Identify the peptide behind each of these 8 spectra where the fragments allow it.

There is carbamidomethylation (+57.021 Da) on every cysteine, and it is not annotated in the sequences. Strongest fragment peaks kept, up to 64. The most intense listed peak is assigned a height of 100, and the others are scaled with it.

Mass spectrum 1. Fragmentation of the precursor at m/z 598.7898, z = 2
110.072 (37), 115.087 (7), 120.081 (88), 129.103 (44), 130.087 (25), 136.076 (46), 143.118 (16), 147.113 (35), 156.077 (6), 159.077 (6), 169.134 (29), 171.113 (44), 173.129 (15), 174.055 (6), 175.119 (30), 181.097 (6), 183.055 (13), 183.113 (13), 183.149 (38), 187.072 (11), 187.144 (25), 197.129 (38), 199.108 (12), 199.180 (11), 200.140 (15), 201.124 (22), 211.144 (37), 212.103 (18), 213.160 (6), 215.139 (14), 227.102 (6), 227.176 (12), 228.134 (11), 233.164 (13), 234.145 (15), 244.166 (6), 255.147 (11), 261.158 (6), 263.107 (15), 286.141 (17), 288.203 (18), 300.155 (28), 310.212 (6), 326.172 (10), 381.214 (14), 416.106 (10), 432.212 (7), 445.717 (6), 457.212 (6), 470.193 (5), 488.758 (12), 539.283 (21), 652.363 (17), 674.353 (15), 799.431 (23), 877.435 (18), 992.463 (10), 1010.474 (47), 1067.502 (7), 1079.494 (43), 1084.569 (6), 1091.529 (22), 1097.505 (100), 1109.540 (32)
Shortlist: unknown

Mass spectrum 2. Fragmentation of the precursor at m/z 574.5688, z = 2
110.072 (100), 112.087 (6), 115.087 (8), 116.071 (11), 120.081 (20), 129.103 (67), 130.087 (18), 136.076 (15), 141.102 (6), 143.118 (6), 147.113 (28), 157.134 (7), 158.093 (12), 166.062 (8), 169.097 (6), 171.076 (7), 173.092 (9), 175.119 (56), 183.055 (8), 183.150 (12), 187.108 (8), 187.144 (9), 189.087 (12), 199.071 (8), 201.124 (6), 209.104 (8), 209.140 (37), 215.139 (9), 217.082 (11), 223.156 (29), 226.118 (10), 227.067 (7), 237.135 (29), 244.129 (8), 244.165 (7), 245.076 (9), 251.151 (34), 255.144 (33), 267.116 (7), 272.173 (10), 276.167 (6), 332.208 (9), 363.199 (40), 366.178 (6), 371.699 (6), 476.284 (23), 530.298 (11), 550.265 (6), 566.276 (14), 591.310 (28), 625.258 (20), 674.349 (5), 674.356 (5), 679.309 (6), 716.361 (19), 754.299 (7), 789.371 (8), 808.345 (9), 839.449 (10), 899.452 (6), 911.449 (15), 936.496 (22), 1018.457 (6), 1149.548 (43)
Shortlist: none found

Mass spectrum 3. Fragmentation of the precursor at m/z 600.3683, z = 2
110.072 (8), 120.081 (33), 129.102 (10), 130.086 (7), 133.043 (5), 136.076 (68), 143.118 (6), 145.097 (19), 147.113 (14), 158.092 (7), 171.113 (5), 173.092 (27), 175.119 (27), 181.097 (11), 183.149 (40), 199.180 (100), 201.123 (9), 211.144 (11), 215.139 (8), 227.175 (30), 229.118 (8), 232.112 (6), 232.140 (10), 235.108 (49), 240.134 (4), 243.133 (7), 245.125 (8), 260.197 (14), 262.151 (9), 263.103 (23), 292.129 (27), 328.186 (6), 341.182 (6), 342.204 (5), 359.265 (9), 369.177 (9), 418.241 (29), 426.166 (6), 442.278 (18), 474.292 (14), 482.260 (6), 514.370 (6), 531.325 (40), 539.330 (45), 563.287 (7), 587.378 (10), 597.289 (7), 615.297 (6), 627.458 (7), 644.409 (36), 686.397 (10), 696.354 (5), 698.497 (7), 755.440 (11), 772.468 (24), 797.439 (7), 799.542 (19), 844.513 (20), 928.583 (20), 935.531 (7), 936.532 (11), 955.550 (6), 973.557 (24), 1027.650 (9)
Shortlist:
#1 LLEGSLLDVIK: 0.95
Mods: none; Taxon: Spodoptera frugiperda
What each peak is: 199.180 a2, 227.175 b2, 973.557 y9, 844.513 y8, 474.292 y4, 147.113 y1, 260.197 y2, 129.102 y1-H2O, 587.378 y5, 359.265 y3, 130.086 y1-NH3, 955.550 y9-H2O, 482.260 b5-H2O, 328.186 internal-LDV, 342.204 internal-LLD

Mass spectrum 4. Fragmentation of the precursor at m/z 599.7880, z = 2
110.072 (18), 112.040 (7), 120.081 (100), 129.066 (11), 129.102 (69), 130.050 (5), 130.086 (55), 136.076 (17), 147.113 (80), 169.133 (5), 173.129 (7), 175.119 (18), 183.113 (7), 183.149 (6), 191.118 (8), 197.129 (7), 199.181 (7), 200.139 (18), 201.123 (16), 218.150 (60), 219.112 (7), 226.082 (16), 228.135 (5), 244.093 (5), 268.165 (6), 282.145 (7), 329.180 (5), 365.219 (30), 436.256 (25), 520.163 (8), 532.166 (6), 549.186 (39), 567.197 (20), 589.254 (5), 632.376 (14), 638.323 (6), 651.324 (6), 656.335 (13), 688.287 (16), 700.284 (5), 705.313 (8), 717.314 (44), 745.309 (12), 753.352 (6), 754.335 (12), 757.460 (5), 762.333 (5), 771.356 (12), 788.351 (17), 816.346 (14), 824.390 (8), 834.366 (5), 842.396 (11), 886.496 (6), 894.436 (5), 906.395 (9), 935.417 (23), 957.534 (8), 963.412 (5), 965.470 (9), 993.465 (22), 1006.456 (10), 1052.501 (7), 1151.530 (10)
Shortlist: unknown

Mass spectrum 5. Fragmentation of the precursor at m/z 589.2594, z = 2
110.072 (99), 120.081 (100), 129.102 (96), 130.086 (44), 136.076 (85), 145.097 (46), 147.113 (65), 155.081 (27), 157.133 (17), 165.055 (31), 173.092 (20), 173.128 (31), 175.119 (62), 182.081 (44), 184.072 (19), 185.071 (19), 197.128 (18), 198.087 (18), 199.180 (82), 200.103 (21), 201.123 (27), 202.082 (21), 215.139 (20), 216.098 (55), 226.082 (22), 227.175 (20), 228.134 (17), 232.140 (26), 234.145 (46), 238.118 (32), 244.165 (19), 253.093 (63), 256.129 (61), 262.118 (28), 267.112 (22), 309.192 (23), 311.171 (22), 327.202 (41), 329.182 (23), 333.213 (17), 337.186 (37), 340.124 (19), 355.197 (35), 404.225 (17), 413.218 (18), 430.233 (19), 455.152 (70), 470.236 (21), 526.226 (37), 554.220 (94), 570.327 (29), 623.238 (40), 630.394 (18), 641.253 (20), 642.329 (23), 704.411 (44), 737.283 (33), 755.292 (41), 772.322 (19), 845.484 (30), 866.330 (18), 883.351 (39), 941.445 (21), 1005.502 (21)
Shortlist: none found

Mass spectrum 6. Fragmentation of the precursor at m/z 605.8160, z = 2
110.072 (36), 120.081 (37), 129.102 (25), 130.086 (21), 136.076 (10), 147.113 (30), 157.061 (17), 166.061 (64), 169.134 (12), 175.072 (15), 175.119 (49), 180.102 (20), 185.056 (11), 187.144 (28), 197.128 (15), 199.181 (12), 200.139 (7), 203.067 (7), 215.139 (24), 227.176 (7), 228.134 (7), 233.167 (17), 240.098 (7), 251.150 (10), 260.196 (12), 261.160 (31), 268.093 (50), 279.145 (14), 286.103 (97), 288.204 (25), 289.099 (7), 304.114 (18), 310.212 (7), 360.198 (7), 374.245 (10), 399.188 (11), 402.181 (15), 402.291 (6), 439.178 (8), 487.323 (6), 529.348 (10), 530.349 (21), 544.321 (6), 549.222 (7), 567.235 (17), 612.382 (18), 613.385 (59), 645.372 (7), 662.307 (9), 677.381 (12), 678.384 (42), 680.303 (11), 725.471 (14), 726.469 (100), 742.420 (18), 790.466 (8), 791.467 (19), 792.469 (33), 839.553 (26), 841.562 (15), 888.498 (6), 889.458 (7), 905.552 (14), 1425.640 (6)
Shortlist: unknown

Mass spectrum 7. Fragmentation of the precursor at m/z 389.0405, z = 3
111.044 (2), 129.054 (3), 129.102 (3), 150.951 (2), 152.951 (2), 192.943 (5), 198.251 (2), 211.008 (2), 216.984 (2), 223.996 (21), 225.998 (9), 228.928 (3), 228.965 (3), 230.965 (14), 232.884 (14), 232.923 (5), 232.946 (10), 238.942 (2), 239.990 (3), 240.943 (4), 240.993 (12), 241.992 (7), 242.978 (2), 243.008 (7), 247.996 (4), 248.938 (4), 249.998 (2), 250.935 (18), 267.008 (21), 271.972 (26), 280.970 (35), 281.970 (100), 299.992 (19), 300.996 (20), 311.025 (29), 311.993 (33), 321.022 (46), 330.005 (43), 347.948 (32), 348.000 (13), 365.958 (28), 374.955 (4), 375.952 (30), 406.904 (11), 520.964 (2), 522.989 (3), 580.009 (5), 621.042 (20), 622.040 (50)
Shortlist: not identified

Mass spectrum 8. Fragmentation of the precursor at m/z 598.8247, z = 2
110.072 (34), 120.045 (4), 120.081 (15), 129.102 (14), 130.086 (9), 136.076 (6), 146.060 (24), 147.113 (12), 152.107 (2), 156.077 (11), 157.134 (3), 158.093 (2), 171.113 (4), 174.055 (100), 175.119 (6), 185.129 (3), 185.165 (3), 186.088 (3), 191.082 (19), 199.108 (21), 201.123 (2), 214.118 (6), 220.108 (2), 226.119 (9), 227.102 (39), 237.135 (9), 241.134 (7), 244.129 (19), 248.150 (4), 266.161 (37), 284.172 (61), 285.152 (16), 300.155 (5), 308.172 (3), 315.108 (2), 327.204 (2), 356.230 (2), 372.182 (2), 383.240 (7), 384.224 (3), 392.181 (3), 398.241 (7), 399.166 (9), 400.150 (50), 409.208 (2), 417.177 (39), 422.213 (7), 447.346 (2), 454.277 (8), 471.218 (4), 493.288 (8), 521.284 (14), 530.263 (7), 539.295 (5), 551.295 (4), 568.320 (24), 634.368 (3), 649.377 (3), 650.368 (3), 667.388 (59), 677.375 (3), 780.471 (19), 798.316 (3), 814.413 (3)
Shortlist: no reliable match

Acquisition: Species listed for the study: Spodoptera frugiperda and Trichoplusia ni. Digestion was done with trypsin. Fragments with a clear isotope pattern were recalculated as singly charged ions.